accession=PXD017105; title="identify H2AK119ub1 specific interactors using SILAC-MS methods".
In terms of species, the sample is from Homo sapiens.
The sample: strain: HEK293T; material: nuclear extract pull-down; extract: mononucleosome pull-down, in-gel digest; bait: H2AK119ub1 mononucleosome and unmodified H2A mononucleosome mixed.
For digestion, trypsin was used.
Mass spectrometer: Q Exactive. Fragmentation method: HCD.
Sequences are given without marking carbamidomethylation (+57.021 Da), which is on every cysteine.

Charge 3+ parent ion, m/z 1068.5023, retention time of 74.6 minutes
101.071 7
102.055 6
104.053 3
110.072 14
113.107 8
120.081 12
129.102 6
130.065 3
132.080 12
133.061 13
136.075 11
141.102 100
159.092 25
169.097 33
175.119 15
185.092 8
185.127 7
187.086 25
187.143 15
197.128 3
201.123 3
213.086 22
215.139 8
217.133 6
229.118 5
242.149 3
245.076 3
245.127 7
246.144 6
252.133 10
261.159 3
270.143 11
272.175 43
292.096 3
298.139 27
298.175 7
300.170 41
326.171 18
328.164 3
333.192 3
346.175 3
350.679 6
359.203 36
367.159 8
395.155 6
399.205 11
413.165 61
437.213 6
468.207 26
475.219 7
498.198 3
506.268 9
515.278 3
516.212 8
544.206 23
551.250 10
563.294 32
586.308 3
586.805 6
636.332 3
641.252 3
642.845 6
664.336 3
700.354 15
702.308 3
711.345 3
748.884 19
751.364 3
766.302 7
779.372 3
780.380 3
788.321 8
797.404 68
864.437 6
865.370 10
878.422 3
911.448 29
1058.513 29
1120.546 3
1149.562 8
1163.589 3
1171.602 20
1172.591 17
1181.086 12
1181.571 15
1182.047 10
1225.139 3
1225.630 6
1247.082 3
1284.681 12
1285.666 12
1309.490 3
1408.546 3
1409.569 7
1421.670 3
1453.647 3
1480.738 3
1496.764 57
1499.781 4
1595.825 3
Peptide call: LWPAEDMPFTESGM[+15.9949]VPDILFNPHGFPSR, good / LWPAEDM[+15.9949]PFTESGMVPDILFNPHGFPSR, speculative
The doubt is over which residue is modified.
Modifications: oxidation on M14 | Molecular formula: C147H211N35O42S2 | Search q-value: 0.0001 | Taxon: Homo sapiens | Neutral mass: 3202.485 Da | Residues whose order the peaks leave open: L1-W2, P3-M14, P16-D17, P26-S27
Fragment assignments (top candidate): 175.119 y1, 359.203 y3, 506.268 y4, 563.294 y5, 700.354 y6, 350.679 y6²⁺, 797.404 y7, 399.205 y7²⁺, 911.448 y8, 1058.513 y9, 1171.602 y10, 586.308 y10²⁺, 1284.681 y11, 642.845 y11²⁺, 1496.764 y13, 748.884 y13²⁺, 1595.825 y14, 300.170 b2, 245.127 y2-NH3, 780.380 y7-NH3, 272.175 a2, 141.102 int(PA-CO), 169.097 int(PA), 185.092 int(PS), 197.128 int(VP), 201.123 int(DI-CO), 213.086 int(PD), 229.118 int(DI), 245.076 int(ED), 261.159 int(LF), 292.096 int(SGM[+15.9949]), 298.139 int(PAE), 326.171 int(PDI), 328.164 int(PFT-H2O), 346.175 int(PFT), 413.165 int(PAED), 475.219 int(PFTE), 544.206 int(PAEDM), 102.055 imm(E), 104.053 imm(M), 110.072 imm(H), 120.081 imm(F), 159.092 imm(W)